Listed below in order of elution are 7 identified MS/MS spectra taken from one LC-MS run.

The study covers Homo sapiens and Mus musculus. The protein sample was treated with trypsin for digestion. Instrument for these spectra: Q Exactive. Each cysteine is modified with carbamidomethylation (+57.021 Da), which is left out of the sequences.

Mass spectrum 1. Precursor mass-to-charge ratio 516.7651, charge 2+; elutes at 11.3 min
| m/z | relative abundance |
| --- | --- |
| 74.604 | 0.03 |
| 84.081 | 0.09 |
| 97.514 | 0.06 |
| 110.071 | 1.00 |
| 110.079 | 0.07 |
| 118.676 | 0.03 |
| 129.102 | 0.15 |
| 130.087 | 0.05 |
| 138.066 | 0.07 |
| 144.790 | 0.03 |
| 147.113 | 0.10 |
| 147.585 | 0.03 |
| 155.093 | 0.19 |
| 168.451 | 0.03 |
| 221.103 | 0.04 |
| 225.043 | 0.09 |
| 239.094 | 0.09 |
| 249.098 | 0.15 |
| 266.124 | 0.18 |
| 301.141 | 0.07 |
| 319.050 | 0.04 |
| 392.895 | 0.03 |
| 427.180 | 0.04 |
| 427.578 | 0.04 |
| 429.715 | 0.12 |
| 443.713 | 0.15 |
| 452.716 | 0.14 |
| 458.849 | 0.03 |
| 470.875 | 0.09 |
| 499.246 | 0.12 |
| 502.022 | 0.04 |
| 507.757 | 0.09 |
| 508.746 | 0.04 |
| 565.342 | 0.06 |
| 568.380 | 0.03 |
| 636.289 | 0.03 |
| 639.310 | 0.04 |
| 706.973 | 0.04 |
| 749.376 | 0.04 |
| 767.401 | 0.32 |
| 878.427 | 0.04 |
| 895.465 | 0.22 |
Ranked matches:
  HQSDRYVK: 0.99
Theoretical neutral mass: 1031.5148 Da
Explained intensity: 59%
Fragment assignments:
- 84.081: imm. K-NH3
- 110.071: imm. H
- 129.102: y1-H2O
- 130.087: y1-NH3
- 147.113: y1
- 249.098: b2-NH3
- 266.124: b2
- 443.713: b7++
- 507.757: p-H2O++
- 565.342: y4
- 767.401: y6
- 878.427: y7-NH3
- 895.465: y7

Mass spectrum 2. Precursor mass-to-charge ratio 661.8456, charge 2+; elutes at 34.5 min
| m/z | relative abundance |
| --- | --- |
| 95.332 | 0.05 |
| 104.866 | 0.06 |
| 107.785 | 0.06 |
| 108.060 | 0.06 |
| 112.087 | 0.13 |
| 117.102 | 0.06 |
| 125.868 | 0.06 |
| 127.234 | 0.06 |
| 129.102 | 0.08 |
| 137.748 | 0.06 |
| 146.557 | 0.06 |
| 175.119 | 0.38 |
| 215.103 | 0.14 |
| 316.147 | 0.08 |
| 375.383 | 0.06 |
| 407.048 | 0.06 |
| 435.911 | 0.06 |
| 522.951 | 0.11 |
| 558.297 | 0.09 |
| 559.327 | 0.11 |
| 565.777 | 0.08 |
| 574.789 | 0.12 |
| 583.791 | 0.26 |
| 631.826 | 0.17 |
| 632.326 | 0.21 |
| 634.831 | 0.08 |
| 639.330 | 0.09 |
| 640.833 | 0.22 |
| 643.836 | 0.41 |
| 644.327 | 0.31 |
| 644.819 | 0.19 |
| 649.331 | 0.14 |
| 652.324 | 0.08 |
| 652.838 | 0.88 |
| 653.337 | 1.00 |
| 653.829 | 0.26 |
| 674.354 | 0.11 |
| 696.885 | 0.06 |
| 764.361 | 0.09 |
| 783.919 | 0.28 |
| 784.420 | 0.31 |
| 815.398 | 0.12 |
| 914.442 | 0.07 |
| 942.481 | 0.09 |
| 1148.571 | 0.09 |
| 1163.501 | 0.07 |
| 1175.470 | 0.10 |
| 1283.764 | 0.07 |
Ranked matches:
  YLRTDDRVER: 0.85
Theoretical neutral mass: 1321.6739 Da
Explained intensity: 40%
Fragment assignments:
- 112.087: imm. R-NH3
- 175.119: y1
- 559.327: y4
- 565.777: b9-H2O++
- 574.789: b9++
- 649.331: b5
- 652.838: p-H2O++
- 653.337: p-NH3++
- 674.354: y5
- 764.361: b6
- 1148.571: b9

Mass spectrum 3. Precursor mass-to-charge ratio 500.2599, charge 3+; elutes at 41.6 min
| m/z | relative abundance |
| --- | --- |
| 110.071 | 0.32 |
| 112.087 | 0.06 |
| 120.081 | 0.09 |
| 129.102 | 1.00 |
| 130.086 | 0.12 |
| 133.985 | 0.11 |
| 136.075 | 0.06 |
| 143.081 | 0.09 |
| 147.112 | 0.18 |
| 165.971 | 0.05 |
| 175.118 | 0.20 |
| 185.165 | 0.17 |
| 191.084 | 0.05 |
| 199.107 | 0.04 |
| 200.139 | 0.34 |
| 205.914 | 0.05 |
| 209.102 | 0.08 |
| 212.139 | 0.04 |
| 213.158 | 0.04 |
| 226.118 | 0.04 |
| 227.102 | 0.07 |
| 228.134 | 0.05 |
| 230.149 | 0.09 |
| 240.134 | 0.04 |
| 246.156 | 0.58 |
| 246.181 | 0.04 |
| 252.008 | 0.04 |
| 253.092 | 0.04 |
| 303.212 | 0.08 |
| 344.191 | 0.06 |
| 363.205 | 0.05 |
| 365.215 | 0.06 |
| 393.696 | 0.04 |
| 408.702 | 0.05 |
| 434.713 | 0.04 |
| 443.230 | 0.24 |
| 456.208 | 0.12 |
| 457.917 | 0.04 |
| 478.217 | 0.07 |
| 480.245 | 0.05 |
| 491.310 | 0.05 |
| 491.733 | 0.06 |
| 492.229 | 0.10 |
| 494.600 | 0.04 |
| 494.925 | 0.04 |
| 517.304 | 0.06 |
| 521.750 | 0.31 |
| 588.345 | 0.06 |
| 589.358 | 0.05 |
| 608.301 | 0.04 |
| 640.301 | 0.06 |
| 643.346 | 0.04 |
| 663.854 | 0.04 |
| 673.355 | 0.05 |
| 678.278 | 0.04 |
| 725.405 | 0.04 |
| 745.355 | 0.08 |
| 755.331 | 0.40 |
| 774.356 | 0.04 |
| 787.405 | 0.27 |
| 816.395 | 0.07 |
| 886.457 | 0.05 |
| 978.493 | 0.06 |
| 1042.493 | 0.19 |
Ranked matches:
  TKNIPEAHQDAFK: 0.99
Theoretical neutral mass: 1497.7576 Da
Explained intensity: 39%
Fragment assignments:
- 110.071: imm. H
- 120.081: imm. F
- 129.102: y1-H2O
- 130.086: y1-NH3
- 147.112: y1
- 212.139: b2-H2O
- 230.149: b2
- 344.191: b3
- 365.215: y3
- 408.702: y7++
- 480.245: y4
- 521.750: y9++
- 608.301: y5
- 678.278: internal PEAHQD
- 745.355: y6
- 816.395: y7
- 1042.493: y9

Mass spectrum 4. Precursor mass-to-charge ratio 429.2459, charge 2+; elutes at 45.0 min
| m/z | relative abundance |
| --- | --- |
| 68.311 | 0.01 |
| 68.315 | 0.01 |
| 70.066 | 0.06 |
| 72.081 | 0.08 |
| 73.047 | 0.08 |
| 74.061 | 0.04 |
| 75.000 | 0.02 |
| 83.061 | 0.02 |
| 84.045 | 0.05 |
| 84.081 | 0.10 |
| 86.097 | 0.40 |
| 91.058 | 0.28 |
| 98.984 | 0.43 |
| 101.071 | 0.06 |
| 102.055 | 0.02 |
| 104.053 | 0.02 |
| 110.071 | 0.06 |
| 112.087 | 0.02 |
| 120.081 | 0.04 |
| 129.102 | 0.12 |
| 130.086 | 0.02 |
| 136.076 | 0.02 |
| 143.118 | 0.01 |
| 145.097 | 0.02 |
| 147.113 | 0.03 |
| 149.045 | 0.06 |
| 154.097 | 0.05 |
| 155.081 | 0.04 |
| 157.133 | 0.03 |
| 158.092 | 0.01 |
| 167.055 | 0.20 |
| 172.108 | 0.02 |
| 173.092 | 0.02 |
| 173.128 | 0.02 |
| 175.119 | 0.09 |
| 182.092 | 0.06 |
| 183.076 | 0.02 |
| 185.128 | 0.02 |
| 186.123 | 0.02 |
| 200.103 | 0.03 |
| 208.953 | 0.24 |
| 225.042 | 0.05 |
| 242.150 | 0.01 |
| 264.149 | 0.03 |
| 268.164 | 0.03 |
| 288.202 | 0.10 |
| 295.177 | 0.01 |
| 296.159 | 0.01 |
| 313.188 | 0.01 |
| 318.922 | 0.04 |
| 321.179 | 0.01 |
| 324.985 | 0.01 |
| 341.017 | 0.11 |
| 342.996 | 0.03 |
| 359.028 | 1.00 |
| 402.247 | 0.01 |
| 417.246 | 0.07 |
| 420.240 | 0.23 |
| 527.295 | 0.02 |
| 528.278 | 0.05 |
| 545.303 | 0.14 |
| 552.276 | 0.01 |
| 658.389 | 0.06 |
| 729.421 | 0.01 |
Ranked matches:
  QAIQELR: 0.99
Theoretical neutral mass: 856.4767 Da
Explained intensity: 31%
Fragment assignments:
- 84.045: imm. E-H2O
- 86.097: imm. L/I
- 101.071: a1
- 102.055: imm. E
- 112.087: imm. R-NH3
- 158.092: y1-NH3
- 172.108: a2
- 175.119: y1
- 182.092: b2-H2O
- 183.076: b2-NH3
- 200.103: b2
- 264.149: y4-H2O++
- 288.202: y2
- 295.177: b3-H2O
- 296.159: b3-NH3
- 313.188: b3
- 417.246: y3
- 420.240: p-H2O++
- 527.295: y4-H2O
- 528.278: y4-NH3
- 545.303: y4
- 552.276: b5-H2O
- 658.389: y5
- 729.421: y6

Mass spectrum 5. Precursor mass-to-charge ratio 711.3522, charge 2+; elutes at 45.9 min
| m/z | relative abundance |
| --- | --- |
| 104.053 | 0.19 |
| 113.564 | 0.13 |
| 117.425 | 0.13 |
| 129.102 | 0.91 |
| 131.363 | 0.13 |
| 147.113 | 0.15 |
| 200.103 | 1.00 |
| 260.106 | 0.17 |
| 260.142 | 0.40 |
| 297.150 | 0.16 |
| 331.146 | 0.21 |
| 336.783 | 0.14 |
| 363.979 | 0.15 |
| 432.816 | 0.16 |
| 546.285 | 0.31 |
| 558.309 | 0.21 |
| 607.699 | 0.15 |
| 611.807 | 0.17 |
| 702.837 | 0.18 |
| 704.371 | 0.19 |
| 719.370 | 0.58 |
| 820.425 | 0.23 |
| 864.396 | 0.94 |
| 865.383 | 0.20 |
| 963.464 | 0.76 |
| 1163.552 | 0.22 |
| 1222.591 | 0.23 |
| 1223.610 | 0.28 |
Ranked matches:
  AQMKVCSLSNQR: 0.90
Theoretical neutral mass: 1420.6915 Da
Explained intensity: 57%
Fragment assignments:
- 104.053: imm. M
- 200.103: b2
- 260.106: internal QM
- 260.142: internal MK
- 331.146: b3
- 546.285: y9++
- 558.309: b5
- 611.807: y10++
- 702.837: p-NH3++
- 704.371: y6
- 864.396: y7
- 963.464: y8
- 1222.591: y10

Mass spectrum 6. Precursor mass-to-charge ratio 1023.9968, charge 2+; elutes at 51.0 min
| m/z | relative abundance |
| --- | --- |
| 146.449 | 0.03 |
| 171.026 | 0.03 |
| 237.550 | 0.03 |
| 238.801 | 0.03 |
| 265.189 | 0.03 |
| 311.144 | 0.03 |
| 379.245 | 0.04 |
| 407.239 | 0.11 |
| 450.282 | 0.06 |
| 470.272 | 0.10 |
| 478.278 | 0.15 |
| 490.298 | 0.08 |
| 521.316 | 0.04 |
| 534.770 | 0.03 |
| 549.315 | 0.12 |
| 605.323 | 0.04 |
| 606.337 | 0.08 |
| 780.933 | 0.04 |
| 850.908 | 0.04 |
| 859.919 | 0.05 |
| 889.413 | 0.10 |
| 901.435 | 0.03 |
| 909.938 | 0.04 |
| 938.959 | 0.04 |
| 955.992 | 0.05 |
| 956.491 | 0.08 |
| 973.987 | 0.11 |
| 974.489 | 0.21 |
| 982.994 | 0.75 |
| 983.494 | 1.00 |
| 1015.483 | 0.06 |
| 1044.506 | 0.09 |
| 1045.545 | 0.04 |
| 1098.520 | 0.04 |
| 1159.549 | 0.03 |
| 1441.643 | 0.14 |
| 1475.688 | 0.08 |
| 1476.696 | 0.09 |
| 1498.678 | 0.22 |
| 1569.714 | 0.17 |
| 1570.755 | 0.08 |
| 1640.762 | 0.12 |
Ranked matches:
  GLVHAAGPGQDSGSQAGSPPTR: 0.90
Theoretical neutral mass: 2045.9879 Da
Explained intensity: 35%
Fragment assignments:
- 379.245: a4
- 407.239: b4
- 450.282: a5
- 470.272: y4
- 478.278: b5
- 521.316: a6
- 549.315: b6
- 606.337: b7
- 889.413: y19++
- 938.959: y20++
- 1015.483: p-NH3++
- 1044.506: y11
- 1159.549: y12
- 1441.643: y15
- 1498.678: y16
- 1569.714: y17
- 1640.762: y18

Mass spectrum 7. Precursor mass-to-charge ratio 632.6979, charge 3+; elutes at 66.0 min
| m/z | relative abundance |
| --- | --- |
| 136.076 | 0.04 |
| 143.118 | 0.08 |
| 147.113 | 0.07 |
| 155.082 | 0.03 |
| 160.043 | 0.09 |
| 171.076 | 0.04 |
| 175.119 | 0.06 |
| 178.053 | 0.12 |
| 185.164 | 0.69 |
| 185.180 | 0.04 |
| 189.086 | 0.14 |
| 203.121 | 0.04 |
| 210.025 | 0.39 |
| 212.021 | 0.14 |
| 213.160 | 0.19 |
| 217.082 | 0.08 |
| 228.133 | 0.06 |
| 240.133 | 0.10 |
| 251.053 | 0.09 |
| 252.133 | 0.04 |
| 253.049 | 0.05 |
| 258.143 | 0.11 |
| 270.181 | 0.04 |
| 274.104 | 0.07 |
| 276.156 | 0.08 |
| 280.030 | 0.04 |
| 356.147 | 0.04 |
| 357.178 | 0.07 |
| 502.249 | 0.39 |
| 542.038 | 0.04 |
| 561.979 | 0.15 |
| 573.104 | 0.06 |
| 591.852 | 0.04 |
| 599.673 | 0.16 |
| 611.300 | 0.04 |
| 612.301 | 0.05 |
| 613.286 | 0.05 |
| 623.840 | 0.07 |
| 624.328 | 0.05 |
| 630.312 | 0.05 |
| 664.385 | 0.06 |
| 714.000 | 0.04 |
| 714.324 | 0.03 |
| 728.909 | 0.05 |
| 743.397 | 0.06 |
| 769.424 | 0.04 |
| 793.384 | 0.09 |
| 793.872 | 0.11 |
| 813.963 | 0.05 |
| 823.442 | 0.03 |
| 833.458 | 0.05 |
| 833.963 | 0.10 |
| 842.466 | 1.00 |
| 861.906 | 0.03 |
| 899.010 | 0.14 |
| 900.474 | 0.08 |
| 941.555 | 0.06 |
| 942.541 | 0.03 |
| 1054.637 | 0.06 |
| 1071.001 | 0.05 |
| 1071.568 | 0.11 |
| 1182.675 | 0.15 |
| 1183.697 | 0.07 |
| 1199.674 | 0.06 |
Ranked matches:
  VIGGLEKKTQVLQPEEK: 0.99
Theoretical neutral mass: 1895.0728 Da
Explained intensity: 59%
Fragment assignments:
- 147.113: y1
- 185.164: a2
- 213.160: b2
- 228.133: internal QV
- 258.143: y2-H2O
- 270.181: b3
- 276.156: y2
- 356.147: internal PEE
- 357.178: internal GGLE
- 502.249: y4
- 561.979: y15+++
- 599.673: y16+++
- 612.301: y5-H2O
- 613.286: y5-NH3
- 630.312: y5
- 664.385: y11++
- 728.909: y12++
- 743.397: y6
- 813.963: y14++
- 833.458: y15-H2O++
- 833.963: y15-NH3++
- 842.466: y7
- 899.010: y16++
- 1054.637: b10
- 1071.568: y9
- 1199.674: y10